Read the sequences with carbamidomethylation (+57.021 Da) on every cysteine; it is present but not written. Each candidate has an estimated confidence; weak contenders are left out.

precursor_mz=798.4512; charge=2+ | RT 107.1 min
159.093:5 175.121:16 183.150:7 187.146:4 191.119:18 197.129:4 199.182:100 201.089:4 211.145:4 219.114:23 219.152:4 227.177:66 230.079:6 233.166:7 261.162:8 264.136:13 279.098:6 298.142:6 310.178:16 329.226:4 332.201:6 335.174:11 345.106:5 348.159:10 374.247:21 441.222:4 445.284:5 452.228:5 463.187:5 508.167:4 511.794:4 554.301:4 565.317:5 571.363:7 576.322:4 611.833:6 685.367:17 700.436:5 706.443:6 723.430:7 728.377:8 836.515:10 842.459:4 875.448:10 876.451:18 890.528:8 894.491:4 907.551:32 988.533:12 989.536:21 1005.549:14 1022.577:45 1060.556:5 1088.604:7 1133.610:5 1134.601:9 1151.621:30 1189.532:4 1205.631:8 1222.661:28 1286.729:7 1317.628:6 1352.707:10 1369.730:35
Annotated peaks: none made
Interpretation: unidentified

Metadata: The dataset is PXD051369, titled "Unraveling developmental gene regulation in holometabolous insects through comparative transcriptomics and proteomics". Sample origin: Bombyx mori. Sample details: material: whole animal; time: egg, freshly laid (white); stage: egg. Digestion was done with trypsin. MS instrument: Orbitrap Exploris 480 | fragmentation: HCD.